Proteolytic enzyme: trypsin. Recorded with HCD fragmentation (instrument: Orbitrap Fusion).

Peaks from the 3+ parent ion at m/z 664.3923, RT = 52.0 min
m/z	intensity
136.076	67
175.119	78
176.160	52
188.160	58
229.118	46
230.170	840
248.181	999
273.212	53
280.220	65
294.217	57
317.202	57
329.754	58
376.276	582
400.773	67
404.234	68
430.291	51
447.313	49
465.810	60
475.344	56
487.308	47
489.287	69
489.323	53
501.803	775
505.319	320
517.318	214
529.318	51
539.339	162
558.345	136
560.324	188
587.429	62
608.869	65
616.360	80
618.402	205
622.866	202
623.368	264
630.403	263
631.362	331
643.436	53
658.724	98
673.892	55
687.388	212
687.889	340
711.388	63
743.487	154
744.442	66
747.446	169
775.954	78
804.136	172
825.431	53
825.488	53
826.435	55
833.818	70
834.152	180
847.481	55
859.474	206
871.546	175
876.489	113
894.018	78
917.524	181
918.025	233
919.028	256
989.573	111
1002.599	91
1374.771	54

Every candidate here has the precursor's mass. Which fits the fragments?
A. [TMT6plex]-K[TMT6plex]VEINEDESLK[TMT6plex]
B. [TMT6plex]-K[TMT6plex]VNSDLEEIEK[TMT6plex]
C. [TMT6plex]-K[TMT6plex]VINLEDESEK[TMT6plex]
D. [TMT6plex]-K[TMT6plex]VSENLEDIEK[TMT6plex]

B, that is, [TMT6plex]-K[TMT6plex]VNSDLEEIEK[TMT6plex]. Matched ions (b and y): 3 for A, 14 for B, 4 for C and 6 for D.

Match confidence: secure
Peak annotations: tag ion at 230.17, b1²⁺ at 294.22, y1 at 376.28, b3²⁺ at 400.77, y2-H2O at 487.31, b5²⁺ at 501.80, y2 at 505.32, b6²⁺ at 558.35, b1 at 587.43, y3 at 618.40, b7²⁺ at 622.87, b7²⁺ iso1 at 623.37, precursor-NH3³⁺ at 658.72, b8²⁺ at 687.39, b8²⁺ iso1 at 687.89, y4 at 747.45, y5 at 876.49, y6 at 989.57, b5 at 1002.60